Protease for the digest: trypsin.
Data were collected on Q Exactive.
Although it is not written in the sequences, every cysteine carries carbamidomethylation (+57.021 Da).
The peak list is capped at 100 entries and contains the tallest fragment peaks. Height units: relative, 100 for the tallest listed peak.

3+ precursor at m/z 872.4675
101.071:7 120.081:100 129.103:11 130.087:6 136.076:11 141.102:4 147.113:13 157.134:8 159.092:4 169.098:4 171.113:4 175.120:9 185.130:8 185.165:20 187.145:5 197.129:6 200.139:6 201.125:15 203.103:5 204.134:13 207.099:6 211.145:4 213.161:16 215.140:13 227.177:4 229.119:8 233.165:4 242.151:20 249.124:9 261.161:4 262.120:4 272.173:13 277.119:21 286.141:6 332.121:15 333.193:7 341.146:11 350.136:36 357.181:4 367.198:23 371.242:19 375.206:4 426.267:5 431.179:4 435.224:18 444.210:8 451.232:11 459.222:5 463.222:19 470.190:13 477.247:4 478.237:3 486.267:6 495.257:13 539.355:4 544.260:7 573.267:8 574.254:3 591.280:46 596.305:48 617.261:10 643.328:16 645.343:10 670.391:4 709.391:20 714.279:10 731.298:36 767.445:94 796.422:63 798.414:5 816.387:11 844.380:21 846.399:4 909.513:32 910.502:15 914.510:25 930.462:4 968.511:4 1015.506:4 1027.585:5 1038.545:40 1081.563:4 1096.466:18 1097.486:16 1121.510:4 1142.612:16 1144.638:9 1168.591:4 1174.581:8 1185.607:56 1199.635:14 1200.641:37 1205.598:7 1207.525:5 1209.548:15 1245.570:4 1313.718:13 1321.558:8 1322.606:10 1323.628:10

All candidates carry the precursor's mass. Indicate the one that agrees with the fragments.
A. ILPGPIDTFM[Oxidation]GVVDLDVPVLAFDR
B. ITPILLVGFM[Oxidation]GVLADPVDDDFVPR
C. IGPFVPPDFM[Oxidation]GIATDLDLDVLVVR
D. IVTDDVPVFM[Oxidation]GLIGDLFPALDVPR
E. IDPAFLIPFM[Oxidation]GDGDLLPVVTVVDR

D, which is IVTDDVPVFM[Oxidation]GLIGDLFPALDVPR. A count of matched b and y ions gives 3 for A, 5 for B, 3 for C, 13 for D and 2 for E.

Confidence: 99%
Annotation:
  120.081 imm. F
  767.445 y7
  914.510 y8
  185.165 a2
  371.242 y3
  643.328 b6
  213.161 b2
  1142.612 y10
  1199.635 y11
  272.173 y2
  175.120 y1
  544.260 b5
  486.267 y4
  286.141 internal IGD
  1027.585 y9
  670.391 y6
  431.179 internal VTDD
  968.511 b9-H2O